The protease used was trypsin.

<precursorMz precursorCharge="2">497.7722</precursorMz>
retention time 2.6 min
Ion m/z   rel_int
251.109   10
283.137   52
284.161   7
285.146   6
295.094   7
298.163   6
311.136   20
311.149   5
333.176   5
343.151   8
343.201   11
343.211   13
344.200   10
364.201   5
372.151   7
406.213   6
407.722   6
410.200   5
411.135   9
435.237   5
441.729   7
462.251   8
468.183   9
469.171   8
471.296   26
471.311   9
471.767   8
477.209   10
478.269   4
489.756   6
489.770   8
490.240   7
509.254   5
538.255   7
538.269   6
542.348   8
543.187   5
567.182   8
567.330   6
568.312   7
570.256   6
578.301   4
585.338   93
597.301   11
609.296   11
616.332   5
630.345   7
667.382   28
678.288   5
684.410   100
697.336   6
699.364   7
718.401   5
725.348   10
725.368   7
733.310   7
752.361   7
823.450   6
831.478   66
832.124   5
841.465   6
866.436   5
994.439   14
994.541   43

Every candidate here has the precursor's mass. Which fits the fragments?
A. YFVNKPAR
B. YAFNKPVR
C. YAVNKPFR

The answer is A. Matched fragment ions of the b and y series: 7 for A, 1 for B and 1 for C.

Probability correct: 0.99
Ion assignments:
| m/z | ion |
|---|---|
| 343.211 | y3 +PAR |
| 471.311 | y4 +K |
| 585.338 | y5 +N |
| 684.410 | y6 +V |
| 831.478 | y7 +F |
| 311.136 | b2 +YF |
| 410.200 | b3 +V |
| 568.312 | y5-NH3 |
| 667.382 | y6-NH3 |
| 407.722 | y7-NH3++ |
| 283.137 | a2 |
| 994.541 | p |